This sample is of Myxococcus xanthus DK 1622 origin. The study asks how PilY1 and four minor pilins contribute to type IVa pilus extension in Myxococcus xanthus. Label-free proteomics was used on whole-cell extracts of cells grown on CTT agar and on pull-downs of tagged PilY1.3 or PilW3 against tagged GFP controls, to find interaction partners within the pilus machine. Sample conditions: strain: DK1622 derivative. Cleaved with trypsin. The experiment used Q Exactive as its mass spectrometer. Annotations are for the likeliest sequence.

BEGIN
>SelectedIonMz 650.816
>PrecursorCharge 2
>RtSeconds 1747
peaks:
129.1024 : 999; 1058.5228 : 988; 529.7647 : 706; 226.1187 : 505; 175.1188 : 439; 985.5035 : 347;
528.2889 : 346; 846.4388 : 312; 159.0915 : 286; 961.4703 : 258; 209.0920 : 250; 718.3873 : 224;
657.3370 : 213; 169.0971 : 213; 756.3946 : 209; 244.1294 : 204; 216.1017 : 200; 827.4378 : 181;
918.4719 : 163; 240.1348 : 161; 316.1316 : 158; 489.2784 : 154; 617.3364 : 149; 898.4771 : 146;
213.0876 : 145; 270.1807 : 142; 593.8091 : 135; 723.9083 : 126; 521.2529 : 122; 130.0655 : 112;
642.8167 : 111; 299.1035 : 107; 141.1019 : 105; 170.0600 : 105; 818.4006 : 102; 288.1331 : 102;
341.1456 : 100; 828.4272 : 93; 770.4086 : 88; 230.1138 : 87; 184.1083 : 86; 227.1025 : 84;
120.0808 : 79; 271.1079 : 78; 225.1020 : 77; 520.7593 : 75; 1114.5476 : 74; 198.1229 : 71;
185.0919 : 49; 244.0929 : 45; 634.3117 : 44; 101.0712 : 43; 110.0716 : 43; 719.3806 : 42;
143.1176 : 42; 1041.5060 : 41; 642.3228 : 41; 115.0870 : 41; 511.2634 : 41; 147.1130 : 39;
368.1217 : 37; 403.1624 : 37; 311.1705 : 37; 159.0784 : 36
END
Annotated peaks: 159.0915 is Imm-W, 175.1188 is y1, 230.1138 is internal SAA, 288.1331 is a2, 316.1316 is b2, 403.1624 is b3, 511.2634 is y5-NH3, 528.2889 is y5, 657.3370 is y6, 756.3946 is y7, 827.4378 is y8, 898.4771 is y9, 985.5035 is y10, 1114.5476 is y11
Plausible peptides:
#1 WESAAVEPANAR | 0.99
Modifications: none
Intensity explained: 25%
Cleavages seen: 8 of 11
Taxon: Myxococcus xanthus
Neutral mass: 1299.617 Da